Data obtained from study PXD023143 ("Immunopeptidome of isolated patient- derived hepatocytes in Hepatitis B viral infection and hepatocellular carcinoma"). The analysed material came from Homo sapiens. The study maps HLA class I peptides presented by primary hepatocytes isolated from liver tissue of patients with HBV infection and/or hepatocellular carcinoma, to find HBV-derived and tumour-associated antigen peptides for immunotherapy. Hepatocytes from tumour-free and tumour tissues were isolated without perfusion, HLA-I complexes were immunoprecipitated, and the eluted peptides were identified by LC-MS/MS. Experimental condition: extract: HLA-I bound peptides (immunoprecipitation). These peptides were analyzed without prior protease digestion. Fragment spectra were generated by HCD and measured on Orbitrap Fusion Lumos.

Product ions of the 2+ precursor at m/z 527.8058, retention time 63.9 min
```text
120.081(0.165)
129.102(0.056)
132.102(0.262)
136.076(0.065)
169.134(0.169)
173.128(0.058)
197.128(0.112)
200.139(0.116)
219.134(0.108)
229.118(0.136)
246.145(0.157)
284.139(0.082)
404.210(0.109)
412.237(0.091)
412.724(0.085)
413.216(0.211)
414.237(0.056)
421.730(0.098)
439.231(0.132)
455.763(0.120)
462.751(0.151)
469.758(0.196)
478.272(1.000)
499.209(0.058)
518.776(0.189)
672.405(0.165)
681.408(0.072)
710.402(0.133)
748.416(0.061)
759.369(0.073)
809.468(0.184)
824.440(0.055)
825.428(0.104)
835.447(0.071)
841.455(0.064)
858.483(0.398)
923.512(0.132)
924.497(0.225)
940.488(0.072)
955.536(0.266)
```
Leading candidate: VPWKGLQNI - medium, 75% / VPWKGIQNI - very low, 25%
Leucine and isoleucine cannot be told apart here.
Peak labels under the best match: y1 +I (132.10); y2 +N (246.15); y6 (672.41); y7 +W (858.48); y8 +P (955.54); y8^2 (478.27); b2 +VP (197.13); b6 (681.41); b7 +Q (809.47); b8 +N (923.51); y2-17 (229.12); y7-17 (841.46); y8-17^2 (469.76); a2 (169.13); PW internal (284.14); PWK internal (412.24); GLQN internal (413.22); PWKGLQ internal (710.40)